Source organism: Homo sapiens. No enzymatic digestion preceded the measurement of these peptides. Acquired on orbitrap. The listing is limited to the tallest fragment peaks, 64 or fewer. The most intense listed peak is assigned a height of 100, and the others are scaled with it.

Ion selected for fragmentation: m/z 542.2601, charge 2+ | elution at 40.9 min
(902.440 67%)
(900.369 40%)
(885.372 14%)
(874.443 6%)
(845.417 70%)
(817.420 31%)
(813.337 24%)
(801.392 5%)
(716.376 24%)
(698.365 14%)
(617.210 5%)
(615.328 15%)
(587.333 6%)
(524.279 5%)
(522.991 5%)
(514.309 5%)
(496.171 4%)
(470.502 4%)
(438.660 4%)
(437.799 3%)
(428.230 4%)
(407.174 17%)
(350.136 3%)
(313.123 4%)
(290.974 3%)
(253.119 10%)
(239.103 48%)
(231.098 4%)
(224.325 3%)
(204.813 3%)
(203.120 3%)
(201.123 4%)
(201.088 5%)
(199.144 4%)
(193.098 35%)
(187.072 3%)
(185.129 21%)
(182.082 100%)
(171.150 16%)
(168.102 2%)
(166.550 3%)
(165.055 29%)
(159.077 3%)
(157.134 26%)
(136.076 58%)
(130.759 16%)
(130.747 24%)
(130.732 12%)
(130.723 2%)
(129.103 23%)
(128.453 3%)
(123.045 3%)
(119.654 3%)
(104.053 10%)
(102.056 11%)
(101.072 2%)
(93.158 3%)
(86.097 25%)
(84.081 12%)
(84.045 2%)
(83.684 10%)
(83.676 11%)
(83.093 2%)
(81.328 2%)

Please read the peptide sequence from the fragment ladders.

Taking the precursor at m/z 542.2601 with its charge of 2+, we get a neutral mass of 1082.506 Da.

y ladder (C-terminus first), start = water + proton (19.018):
y1 182.082: +163.064 = Y
y2 239.103: +57.021 = G
y 885.372: +646.269 = a gap that this step does not resolve
Subtract the last y ion from the whole peptide (MH+): 198.14 = a mass that would fit V + V

The b series is read from the N-terminus and starts from a proton (1.007):
b2 199.144: +198.137 = a mass that would fit V + V
b 615.328: +416.184 = a gap that this step does not resolve
b 716.376: +101.048 = T
b 845.417: +129.041 = E
b 902.440: +57.023 = G
Subtracting water and the last b ion from MH+: 163.06 = Y

Result: <gap 198.137><gap 416.184>TEGY, incomplete where a mass is shown.

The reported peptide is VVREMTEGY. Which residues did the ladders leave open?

VV weighs 198.137, for the gap of 198.137.
REM weighs 416.184, for the gap of 416.184.
Total: 1082.507 Da calculated, 1082.506 Da from the precursor.

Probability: 0.99
Explained peaks: 182.082 (y1) | 239.103 (y2) | 885.372 (y7) | 199.144 (b2) | 615.328 (b5) | 716.376 (b6) | 845.417 (b7) | 902.440 (b8) | 350.136 (y3-H2O) | 698.365 (b6-H2O) | 171.150 (a2) | 587.333 (a5) | 817.420 (a7) | 874.443 (a8) | 159.077 (int(EG-CO)) | 187.072 (int(EG)) | 231.098 (int(TE)) | 84.045 (immonium E-H2O) | 102.056 (immonium E) | 104.053 (immonium M) | 136.076 (immonium Y)